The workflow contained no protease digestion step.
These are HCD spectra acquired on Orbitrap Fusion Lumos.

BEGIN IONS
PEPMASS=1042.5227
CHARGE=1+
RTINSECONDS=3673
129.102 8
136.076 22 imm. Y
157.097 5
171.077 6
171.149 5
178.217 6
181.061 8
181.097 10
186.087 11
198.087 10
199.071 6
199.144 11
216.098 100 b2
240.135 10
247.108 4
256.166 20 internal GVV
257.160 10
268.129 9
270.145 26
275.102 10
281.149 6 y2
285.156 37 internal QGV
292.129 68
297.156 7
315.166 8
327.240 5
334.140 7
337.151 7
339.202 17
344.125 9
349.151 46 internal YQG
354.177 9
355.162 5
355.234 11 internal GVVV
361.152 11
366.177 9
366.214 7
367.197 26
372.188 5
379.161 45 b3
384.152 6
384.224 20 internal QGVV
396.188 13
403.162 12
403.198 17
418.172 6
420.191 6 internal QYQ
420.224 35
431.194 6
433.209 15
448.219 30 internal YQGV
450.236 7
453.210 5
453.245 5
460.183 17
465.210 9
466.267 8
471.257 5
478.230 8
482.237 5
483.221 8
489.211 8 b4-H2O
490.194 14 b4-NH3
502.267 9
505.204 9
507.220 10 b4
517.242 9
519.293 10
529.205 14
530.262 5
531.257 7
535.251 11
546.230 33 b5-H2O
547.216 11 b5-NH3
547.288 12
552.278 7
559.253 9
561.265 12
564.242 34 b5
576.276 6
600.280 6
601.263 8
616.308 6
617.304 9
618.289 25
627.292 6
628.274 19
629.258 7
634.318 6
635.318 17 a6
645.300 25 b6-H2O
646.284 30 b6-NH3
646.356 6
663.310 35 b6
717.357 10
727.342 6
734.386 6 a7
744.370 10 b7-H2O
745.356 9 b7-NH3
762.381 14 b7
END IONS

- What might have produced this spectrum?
  SQYQGVVVY, secure, 99%

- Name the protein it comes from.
  60S ribosome subunit biogenesis protein NIP7 homolog (NIP7, Q9Y221), residues 126 to 134.

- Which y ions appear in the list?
  y2.

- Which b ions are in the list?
  b2, b3, b4, b5, b6 and b7.